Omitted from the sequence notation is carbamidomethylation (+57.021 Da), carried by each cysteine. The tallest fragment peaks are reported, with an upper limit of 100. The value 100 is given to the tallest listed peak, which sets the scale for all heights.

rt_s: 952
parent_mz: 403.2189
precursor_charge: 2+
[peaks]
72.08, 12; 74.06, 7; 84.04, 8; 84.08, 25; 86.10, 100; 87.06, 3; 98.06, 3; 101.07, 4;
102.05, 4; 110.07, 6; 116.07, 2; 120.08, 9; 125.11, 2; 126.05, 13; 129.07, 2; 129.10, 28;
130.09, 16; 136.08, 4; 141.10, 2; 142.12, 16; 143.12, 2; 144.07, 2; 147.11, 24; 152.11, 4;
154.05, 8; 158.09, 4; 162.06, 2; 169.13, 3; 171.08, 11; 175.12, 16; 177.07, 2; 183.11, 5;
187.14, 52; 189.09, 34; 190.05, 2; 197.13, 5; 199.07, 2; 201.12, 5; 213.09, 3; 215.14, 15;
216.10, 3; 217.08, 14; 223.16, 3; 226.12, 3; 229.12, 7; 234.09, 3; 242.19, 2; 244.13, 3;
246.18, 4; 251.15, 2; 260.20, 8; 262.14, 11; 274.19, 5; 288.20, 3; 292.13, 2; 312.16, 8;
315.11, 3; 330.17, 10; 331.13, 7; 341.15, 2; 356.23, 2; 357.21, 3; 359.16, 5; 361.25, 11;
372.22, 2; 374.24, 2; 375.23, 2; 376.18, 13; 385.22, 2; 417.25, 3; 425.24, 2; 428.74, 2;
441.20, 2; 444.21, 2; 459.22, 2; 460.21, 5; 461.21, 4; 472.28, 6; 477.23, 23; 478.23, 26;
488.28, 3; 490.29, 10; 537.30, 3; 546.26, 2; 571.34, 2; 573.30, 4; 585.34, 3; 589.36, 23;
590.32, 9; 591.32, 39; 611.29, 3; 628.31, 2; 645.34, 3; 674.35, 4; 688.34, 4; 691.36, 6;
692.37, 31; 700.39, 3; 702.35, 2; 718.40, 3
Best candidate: SEVETLK
How sure: 0.99
Other possibilities: nothing close
Modifications: none
Molecular formula: C34H60N8O14
Calculated monoisotopic mass: 804.4229 Da
Share of listed intensity explained: 42%
Cleavages seen: 6 of 6
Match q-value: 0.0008
Taxon: Pisum sativum
Observed mass: 804.423 Da
Order taken from the database: none
Peak labels: 147.11 -> y1 +K | 260.20 -> y2 +L | 361.25 -> y3 +T | 490.29 -> y4 +E | 589.36 -> y5 +V | 718.40 -> y6 +E | 217.08 -> b2 +SE | 129.10 -> y1-H2O | 130.09 -> y1-NH3 | 242.19 -> y2-H2O | 472.28 -> y4-H2O | 700.39 -> y6-H2O | 199.07 -> b2-H2O | 189.09 -> a2 | 312.16 -> int(VET-H2O) | 330.17 -> int(VET) | 72.08 -> V immonium | 74.06 -> T immonium | 84.04 -> E-H2O immonium | 84.08 -> K-NH3 immonium | 86.10 -> L/I immonium | 102.05 -> E immonium
Looks chimeric with: ITITNDK (2+, m/z 402.73): 215.14 -> b2 | 262.14 -> y2 | 376.18 -> y3 | 477.23 -> y4 | 590.32 -> y5 | 691.36 -> y6

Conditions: This sample is of Lathyrus oleraceus origin. The study asks how lipids move from the chloroplast envelope to the thylakoid membrane, testing for direct membrane contacts. Pea chloroplast membranes were split into inner envelope and thylakoid fractions and then separated on continuous sucrose gradients. Serial gradient fractions were profiled by proteomics to find proteins enriched in an intermediate-density membrane population. Experimental condition: material: chloroplast membrane fraction; extract: sucrose gradient membrane fraction, in-gel tryptic digest. Digestion was done with trypsin. Instrument | Orbitrap Eclipse.